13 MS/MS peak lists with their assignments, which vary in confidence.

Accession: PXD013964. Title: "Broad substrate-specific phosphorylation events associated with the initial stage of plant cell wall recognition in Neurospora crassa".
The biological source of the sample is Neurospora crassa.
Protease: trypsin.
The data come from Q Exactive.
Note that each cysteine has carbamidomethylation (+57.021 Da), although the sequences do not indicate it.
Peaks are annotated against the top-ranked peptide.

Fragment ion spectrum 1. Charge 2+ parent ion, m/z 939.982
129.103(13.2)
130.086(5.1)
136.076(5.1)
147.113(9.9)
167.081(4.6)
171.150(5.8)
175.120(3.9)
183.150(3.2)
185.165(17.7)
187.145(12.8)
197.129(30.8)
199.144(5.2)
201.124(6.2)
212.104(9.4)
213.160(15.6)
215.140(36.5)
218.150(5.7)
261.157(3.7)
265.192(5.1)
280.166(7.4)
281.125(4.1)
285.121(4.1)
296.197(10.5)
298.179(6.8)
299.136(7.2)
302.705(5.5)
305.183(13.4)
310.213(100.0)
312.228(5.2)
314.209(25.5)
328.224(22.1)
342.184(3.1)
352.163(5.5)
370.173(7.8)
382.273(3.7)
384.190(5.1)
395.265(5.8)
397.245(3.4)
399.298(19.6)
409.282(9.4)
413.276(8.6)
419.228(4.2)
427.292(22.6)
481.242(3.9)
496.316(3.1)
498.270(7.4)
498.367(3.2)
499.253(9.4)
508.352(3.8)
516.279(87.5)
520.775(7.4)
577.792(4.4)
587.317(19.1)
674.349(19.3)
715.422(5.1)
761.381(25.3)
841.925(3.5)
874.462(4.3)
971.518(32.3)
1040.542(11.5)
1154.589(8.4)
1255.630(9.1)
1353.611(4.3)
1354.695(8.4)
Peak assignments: y1-H2O = 129.103 | y1-NH3 = 130.086 | y1 = 147.113 | VV-CO internal = 171.150 | LV-CO internal = 185.165 | a2 = 187.145 | b2-H2O = 197.129 | VV internal = 199.144 | y2-NH3 = 201.124 | PN internal = 212.104 | LV internal = 213.160 | b2 = 215.140 | y2 = 218.150 | PLS-H2O internal = 280.166 | PNS-H2O internal = 281.125 | TLV-H2O internal = 296.197 | PLS internal = 298.179 | PNS internal = 299.136 | y3 = 305.183 | b3-H2O = 310.213 | LVV internal = 312.228 | TLV internal = 314.209 | b3 = 328.224 | SAPN internal = 370.173 | a4 = 399.298 | b4-H2O = 409.282 | TLVV internal = 413.276 | y4 = 419.228 | b4 = 427.292 | y5-H2O = 498.270 | y5-NH3 = 499.253 | b5-H2O = 508.352 | y5 = 516.279 | y11-H3PO4²⁺ = 520.775 | y12-H3PO4²⁺ = 577.792 | y6 = 587.317 | y7 = 674.349 | y8 = 761.381 | y9 = 874.462 | y10 = 971.518 | y11-H3PO4 = 1040.542 | y12-H3PO4 = 1154.589 | y13-H3PO4 = 1255.630 | y13 = 1353.611 | y14-H3PO4 = 1354.695
Peptide call: LTLVVTNS(+79.97)PLSSAPNSAK
Certainty: 0.99
Chemical formula: C78H136N21O30P
Monoisotopic mass: 1877.9500 Da
Residues the ladder does not order: L1-T2, T6-S8

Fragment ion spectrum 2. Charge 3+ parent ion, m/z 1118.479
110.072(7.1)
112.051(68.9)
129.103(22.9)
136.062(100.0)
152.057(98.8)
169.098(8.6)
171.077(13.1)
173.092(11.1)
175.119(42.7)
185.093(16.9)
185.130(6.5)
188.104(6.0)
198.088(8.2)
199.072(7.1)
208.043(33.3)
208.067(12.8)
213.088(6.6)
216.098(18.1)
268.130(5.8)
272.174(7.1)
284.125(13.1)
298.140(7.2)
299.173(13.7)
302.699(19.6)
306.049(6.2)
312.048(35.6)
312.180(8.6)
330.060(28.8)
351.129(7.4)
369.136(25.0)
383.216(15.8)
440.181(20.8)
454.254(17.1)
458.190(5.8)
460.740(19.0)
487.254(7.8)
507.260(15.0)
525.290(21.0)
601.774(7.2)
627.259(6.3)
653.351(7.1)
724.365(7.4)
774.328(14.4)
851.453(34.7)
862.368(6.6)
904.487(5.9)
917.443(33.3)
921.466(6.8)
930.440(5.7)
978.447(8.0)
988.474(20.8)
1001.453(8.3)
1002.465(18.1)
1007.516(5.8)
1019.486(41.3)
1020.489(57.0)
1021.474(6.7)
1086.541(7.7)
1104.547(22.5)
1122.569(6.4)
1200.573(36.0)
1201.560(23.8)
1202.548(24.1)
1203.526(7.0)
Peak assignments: H immonium = 110.072 | y1 = 175.119 | a2 = 188.104 | b2-H2O = 198.088 | b2-NH3 = 199.072 | b2 = 216.098 | y2 = 312.180 | y3 = 383.216 | y4 = 454.254 | b5-NH3 = 458.190 | y9-H3PO4²⁺ = 460.740 | y5 = 525.290 | y11²⁺ = 601.774 | y6 = 653.351 | y8 = 851.453 | y10-H3PO4 = 1007.516 | y11-H3PO4 = 1104.547 | y11 = 1202.548
Peptide call: QSSTASDESVEAVSPTSSAGGTDPSS(+79.97)PTQAAAHR
Certainty: 0.85
Chemical formula: C130H210N41O61P
Monoisotopic mass: 3352.4328 Da
Residues the ladder does not order: Q1-S2, S3-D23, P24-S26, P27-T28

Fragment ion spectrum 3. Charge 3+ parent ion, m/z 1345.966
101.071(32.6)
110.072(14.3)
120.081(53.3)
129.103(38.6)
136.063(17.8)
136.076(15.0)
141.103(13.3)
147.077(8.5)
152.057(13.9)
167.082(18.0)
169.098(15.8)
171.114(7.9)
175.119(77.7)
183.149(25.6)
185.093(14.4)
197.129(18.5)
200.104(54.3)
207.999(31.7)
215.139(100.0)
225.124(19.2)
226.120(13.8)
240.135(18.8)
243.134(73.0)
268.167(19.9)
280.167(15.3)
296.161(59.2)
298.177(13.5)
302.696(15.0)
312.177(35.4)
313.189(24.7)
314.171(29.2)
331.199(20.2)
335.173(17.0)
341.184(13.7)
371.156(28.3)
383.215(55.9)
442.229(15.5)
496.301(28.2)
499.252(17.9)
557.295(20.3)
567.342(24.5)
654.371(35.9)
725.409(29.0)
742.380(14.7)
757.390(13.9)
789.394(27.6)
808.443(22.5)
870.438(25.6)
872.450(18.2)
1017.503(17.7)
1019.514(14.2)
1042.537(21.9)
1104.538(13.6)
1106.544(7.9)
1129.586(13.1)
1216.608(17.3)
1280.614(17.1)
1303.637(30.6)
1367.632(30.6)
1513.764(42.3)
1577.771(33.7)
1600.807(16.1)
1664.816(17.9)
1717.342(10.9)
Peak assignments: Q immonium = 101.071 | H immonium = 110.072 | F immonium = 120.081 | PS-H2O internal = 167.082 | y1 = 175.119 | PS internal = 185.093 | AQ internal = 200.104 | a2 = 215.139 | b2-H2O = 225.124 | QP internal = 226.120 | b2 = 243.134 | SPI-H2O internal = 280.167 | b3-H2O = 296.161 | SPI internal = 298.177 | y2 = 312.177 | IAQ internal = 313.189 | b3 = 314.171 | PTGD internal = 371.156 | y3 = 383.215 | b4 = 442.229 | y4 = 496.301 | PTGDK internal = 499.252 | y5 = 567.342 | y6 = 654.371 | y7 = 725.409 | y15-CH4SO²⁺ = 757.390 | y15²⁺ = 789.394 | y8-CH4SO = 808.443 | y8 = 872.450 | y9 = 1019.514 | y21-NH3²⁺ = 1104.538 | y10 = 1106.544 | y11-CH4SO = 1129.586 | y12-CH4SO = 1216.608 | y12 = 1280.614 | y13-CH4SO = 1303.637 | y13 = 1367.632 | y15 = 1577.771 | y16-CH4SO = 1600.807 | y16 = 1664.816
Peptide call: EIAQPTGDKTAAQFSVS(+79.97)PSTFQSPISSSSFM(+15.99)ASALAHR
Certainty: 0.25
Other candidates: EIAQPTGDKT(+79.97)AAQFSVSPSTFQSPISSSSFM(+15.99)ASALAHR (confidence 0.20); EIAQPT(+79.97)GDKTAAQFSVSPSTFQSPISSSSFM(+15.99)ASALAHR (confidence 0.20); EIAQPTGDKTAAQFS(+79.97)VSPSTFQSPISSSSFM(+15.99)ASALAHR (confidence 0.10)
The doubt is over which residue is modified.

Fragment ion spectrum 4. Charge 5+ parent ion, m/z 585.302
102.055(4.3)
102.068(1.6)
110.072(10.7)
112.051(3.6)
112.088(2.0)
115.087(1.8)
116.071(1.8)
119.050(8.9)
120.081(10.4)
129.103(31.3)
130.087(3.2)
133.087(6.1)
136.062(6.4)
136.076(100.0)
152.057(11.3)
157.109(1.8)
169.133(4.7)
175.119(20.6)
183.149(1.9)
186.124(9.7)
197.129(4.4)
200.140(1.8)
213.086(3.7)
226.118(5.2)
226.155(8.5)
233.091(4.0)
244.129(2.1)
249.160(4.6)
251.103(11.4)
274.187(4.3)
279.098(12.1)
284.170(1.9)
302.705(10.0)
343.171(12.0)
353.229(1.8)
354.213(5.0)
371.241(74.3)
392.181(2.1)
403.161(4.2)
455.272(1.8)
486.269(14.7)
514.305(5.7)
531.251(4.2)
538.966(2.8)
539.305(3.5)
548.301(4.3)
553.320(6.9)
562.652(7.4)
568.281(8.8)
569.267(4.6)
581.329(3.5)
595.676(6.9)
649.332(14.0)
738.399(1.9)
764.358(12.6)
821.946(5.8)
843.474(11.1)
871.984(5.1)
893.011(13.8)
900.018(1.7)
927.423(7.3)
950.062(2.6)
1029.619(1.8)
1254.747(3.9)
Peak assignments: R-NH3 immonium = 112.088 | F immonium = 120.081 | Y immonium = 136.076 | y1-H2O = 157.109 | PV-CO internal = 169.133 | y1 = 175.119 | y3²⁺ = 186.124 | PV internal = 197.129 | PD internal = 213.086 | KP internal = 226.155 | DK internal = 244.129 | YD-CO internal = 251.103 | y2 = 274.187 | YD internal = 279.098 | y3-H2O = 353.229 | y3-NH3 = 354.213 | y3 = 371.241 | LYD internal = 392.181 | b4-H3PO4 = 403.161 | y4 = 486.269 | y5 = 649.332 | b14-H3PO4²⁺ = 738.399 | y6 = 764.358 | b16-H3PO4²⁺ = 843.474 | b17-H3PO4²⁺ = 893.011 | y7 = 927.423
Peptide call: AS(+79.97)FDKPKPKPKPDGPLVLYDYDPVR
Certainty: 0.99
Chemical formula: C133H205N32O40P
Monoisotopic mass: 2921.4728 Da
Residues the ladder does not order: A1-L18

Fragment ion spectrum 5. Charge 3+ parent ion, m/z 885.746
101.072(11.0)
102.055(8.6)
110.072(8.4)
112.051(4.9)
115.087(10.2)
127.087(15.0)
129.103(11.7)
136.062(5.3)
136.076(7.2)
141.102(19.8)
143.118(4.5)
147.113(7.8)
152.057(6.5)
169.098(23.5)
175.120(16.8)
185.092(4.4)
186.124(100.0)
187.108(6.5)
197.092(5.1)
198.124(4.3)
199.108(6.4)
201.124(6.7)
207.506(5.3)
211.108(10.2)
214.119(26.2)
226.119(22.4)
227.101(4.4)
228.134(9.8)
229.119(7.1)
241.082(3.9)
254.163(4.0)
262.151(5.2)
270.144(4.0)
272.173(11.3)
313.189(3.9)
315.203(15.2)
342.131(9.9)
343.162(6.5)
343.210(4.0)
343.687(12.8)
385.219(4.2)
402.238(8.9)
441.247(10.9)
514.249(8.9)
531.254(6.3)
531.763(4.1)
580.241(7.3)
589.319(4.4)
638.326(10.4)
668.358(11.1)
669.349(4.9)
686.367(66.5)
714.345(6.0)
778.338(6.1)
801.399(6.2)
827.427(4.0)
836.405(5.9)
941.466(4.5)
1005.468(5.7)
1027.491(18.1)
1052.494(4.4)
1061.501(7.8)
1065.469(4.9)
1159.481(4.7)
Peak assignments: Q immonium = 101.072 | a1 = 102.055 | y1-H2O = 129.103 | y1 = 147.113 | a2 = 201.124 | b2-H2O = 211.108 | b2 = 229.119 | y3 = 315.203 | y4 = 402.238 | y7-CH4SO = 714.345 | y7 = 778.338 | y8-CH4SO = 827.427 | y9-CH4SO = 941.466 | y9 = 1005.468 | b9 = 1065.469
Peptide call: (+42.01)-SVQTS(+79.97)PSKQVTSGIQNLNM(+15.99)DSPAK
Certainty: 0.55
Other candidates: (+42.01)-SVQTSPS(+79.97)KQVTSGIQNLNM(+15.99)DSPAK (confidence 0.15); (+42.01)-SVQT(+79.97)SPSKQVTSGIQNLNM(+15.99)DSPAK (confidence 0.10); (+42.01)-SVQTSPSKQVTS(+79.97)GIQNLNM(+15.99)DSPAK (confidence 0.05)
The doubt is over which residue is modified.

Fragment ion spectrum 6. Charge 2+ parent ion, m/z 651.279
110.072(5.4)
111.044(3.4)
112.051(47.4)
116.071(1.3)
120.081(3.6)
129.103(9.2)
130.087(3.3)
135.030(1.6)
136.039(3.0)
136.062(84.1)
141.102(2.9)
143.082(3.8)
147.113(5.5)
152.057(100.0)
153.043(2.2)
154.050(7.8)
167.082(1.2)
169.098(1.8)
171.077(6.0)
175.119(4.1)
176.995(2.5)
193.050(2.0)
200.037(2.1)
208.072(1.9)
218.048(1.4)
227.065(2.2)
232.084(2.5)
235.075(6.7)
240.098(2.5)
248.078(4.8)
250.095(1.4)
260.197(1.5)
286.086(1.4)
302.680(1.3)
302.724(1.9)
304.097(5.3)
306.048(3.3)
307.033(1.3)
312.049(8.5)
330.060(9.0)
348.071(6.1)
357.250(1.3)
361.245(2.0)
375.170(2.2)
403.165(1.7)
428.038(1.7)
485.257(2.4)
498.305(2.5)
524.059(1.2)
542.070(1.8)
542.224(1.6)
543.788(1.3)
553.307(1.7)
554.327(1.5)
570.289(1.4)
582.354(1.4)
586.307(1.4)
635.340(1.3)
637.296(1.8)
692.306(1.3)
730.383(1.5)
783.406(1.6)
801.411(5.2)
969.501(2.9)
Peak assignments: H immonium = 110.072 | y1-H2O = 129.103 | y1-NH3 = 130.087 | y1 = 147.113 | b2-CH4SO = 171.077 | b2 = 235.075 | y2 = 260.197 | b3-H3PO4 = 304.097 | y3 = 361.245 | b4-H3PO4 = 403.165 | y9-H3PO4²⁺ = 485.257 | y4 = 498.305 | y7-H2O = 783.406 | y7 = 801.411 | y9-H3PO4 = 969.501
Peptide call: SM(+15.99)S(+79.97)VSSEHTIK
Certainty: 0.90
Chemical formula: C49H85N14O23PS
Monoisotopic mass: 1300.5370 Da
Residues the ladder does not order: S1-M2, S3-V4, S5-E7

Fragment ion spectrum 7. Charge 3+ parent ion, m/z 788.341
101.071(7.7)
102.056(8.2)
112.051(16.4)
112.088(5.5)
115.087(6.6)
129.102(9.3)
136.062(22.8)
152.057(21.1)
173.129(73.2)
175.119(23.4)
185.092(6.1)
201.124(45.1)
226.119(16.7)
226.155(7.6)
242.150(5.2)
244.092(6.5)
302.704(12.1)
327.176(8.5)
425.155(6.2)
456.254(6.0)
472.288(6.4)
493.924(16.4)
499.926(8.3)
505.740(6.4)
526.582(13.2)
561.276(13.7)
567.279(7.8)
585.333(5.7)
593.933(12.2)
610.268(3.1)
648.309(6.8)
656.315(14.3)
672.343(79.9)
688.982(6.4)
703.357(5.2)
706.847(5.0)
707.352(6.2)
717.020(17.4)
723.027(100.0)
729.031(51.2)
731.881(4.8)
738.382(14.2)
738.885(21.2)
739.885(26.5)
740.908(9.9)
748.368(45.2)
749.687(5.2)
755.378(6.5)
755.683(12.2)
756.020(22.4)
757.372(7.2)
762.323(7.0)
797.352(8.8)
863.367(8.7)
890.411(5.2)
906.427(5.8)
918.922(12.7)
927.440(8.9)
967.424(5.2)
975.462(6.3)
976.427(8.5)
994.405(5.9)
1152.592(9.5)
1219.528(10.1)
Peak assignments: Q immonium = 101.071 | R-NH3 immonium = 112.088 | a2 = 173.129 | y1 = 175.119 | b2 = 201.124 | PGA internal = 226.119 | y7 = 672.343 | b15-H3PO4²⁺ = 706.847 | b15-H3PO4²⁺+i = 707.352 | y8-H3PO4 = 755.378 | prec-H3PO4³⁺ = 755.683 | prec-H3PO4³⁺+i = 756.020 | b16-H3PO4²⁺ = 797.352 | y18-H3PO4²⁺ = 890.411 | y20-H3PO4²⁺ = 976.427
Peptide call: SLIGDS(+79.97)DGGRSASART(+79.97)PGAGSQR
Certainty: 0.30
Other candidates: SLIGDSDGGRS(+79.97)ASART(+79.97)PGAGSQR (confidence 0.30); SLIGDSDGGRSAS(+79.97)ART(+79.97)PGAGSQR (confidence 0.20)
The doubt is over which residue is modified.

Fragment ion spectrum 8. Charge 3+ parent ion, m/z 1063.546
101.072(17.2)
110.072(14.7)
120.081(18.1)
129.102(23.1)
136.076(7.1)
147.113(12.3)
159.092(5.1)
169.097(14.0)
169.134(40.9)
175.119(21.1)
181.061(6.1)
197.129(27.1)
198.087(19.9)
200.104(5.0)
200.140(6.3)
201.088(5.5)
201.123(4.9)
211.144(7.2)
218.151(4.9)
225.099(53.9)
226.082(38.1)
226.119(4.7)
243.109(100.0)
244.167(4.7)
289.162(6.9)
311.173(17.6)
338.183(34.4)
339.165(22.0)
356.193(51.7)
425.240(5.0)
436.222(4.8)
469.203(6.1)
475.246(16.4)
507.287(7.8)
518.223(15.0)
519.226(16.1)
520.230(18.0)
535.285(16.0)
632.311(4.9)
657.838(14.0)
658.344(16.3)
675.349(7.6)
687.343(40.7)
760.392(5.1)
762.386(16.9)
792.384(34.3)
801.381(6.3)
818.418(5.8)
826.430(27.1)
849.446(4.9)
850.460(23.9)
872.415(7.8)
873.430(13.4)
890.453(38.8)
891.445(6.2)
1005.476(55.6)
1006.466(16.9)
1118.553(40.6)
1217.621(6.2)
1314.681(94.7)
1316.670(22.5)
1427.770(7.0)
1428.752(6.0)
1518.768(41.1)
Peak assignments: none made
Peptide call: not identified

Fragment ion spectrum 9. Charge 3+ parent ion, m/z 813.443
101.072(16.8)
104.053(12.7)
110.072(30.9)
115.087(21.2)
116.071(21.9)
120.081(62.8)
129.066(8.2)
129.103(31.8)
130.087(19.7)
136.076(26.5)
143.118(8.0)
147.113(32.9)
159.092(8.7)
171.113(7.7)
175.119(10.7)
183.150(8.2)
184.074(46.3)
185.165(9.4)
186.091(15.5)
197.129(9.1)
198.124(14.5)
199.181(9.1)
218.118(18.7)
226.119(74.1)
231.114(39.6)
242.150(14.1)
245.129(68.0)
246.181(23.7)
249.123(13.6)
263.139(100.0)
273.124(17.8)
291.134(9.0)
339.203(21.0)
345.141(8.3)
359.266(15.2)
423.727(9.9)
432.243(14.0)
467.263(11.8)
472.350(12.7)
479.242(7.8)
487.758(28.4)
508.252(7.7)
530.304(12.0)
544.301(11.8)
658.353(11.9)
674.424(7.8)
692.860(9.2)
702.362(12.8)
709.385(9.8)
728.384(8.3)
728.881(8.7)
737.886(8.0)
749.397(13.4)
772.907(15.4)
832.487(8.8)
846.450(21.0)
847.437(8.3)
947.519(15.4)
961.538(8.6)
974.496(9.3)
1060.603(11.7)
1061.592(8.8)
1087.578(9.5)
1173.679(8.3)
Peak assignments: none made
Peptide call: unassigned

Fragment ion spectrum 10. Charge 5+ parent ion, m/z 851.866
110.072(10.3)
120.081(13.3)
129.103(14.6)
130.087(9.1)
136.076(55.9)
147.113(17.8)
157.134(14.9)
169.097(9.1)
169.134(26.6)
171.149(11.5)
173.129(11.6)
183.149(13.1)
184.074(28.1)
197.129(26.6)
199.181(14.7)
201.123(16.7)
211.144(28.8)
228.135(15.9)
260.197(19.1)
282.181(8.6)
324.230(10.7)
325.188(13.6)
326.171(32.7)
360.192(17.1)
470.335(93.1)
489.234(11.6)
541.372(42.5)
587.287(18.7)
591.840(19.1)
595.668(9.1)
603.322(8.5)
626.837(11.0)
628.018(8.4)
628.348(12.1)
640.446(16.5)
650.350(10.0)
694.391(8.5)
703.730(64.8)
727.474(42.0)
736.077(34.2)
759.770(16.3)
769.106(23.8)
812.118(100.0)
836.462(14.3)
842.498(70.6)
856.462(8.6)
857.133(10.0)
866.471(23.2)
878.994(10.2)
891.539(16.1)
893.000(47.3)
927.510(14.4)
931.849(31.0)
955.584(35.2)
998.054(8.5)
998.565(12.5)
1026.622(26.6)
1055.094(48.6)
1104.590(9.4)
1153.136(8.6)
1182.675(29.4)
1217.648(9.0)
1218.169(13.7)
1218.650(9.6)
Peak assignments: none made
Peptide call: no confident match

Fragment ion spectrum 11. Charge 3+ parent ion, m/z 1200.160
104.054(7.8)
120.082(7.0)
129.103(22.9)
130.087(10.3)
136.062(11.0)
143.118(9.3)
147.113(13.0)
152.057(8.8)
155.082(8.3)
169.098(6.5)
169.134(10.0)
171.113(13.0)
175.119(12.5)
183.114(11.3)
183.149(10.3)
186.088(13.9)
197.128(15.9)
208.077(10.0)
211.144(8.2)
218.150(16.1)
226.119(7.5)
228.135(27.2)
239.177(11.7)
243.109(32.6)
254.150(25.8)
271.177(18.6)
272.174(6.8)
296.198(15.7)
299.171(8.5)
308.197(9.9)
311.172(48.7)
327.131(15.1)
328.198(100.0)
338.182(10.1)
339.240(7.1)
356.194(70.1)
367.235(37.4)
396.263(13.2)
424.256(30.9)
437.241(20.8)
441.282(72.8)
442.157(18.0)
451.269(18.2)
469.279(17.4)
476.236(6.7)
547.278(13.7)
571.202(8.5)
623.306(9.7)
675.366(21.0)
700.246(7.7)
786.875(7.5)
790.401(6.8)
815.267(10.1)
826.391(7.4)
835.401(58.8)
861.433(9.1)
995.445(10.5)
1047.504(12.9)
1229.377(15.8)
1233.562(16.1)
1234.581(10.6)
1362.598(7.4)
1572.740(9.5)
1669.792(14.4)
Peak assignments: none made
Peptide call: unidentified

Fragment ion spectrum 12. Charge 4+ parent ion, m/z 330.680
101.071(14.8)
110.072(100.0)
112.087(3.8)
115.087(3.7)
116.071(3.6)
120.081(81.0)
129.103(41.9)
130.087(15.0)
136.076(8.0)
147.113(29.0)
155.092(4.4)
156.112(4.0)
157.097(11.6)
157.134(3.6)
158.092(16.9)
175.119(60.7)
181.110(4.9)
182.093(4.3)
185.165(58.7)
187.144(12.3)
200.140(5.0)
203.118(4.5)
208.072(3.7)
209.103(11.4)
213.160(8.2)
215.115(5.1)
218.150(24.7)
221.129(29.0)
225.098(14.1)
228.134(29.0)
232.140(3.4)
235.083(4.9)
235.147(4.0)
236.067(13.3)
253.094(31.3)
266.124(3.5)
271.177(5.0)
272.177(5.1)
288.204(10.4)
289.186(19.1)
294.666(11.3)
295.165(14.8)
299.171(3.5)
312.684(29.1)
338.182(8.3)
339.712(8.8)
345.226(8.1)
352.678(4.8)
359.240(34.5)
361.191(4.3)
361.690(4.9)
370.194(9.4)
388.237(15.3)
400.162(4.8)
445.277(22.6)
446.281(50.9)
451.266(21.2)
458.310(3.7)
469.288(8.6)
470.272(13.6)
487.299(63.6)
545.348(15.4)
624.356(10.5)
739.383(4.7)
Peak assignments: none made
Peptide call: no peptide assigned

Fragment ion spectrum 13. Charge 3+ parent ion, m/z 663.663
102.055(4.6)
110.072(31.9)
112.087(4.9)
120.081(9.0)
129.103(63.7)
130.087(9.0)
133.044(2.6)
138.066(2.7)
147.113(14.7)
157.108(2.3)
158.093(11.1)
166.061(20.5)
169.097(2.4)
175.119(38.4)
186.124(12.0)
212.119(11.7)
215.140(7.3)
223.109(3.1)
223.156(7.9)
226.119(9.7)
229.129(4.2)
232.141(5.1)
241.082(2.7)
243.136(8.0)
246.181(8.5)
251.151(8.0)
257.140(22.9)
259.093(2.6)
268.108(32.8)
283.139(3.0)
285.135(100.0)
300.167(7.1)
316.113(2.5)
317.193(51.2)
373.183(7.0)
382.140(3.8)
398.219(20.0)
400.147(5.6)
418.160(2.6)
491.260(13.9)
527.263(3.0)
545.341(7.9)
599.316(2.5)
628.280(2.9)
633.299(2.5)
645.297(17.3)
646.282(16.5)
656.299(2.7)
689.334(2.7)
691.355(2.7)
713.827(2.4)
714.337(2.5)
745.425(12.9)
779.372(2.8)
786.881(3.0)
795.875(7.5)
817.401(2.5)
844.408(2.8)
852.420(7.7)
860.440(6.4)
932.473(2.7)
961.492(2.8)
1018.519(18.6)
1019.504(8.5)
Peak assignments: E immonium = 102.055 | H immonium = 110.072 | F immonium = 120.081 | y1-H2O = 129.103 | y1-NH3 = 130.087 | y1 = 147.113 | y2 = 246.181 | a2 = 257.140 | b2 = 285.135 | GNK internal = 300.167 | EEG internal = 316.113 | b3 = 398.219 | b4 = 527.263 | y5 = 545.341 | b5 = 656.299 | y7 = 745.425 | y15-H2O²⁺ = 786.881 | y15²⁺ = 795.875 | y16²⁺ = 852.420 | y8 = 860.440 | y9 = 961.492 | y10 = 1018.519
Peptide call: FHIEEEGKGTDAEGNKVK picked at isotope +1
Certainty: 0.90
Chemical formula: C85H134N24O31
Monoisotopic mass: 1986.9647 Da
Residues the ladder does not order: F1-H2, E6-K8, A12-E13, G14-K16